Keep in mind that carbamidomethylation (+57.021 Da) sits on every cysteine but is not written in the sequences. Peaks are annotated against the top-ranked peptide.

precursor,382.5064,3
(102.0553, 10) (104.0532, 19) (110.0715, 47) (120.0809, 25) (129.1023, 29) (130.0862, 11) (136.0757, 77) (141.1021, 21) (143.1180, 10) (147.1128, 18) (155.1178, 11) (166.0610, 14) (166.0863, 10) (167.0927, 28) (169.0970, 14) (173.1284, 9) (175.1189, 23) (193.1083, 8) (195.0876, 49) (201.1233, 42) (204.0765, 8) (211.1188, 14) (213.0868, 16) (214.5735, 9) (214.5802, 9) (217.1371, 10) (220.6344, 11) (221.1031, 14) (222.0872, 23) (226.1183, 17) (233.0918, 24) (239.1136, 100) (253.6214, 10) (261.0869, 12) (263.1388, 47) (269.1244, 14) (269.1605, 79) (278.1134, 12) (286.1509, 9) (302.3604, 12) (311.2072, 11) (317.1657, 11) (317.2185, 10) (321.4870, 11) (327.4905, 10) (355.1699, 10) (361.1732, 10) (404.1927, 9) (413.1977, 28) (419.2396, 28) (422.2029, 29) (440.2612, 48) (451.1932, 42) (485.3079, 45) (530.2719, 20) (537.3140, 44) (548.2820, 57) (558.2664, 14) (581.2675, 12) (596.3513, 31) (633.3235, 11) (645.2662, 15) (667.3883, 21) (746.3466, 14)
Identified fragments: 166.0863 is y1 | 263.1388 is y2 | 419.2396 is y3 | 548.2820 is y4 | 239.1136 is b2 | 451.1932 is b4 | 530.2719 is y4-18 | 746.3466 is y6-64 | 221.1031 is b2-18 | 211.1188 is a2 | 361.1732 is parent-64^3 | 645.2662 is int(PDM[+15.9949]ER) | 102.0553 is imm E | 104.0532 is imm M | 110.0715 is imm H | 120.0809 is imm F
Candidates: {"THPDM[+15.9949]ERPF": "very high, 99%"}
PTMs: oxidation on M5; Calculated mass: 1144.4971 Da; Bonds covered: 6 of 8; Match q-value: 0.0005

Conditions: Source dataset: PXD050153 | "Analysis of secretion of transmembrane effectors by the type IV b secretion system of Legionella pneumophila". The sample under study is from Legionella pneumophila. The proteins were cleaved with trypsin. Acquired on Q Exactive with HCD.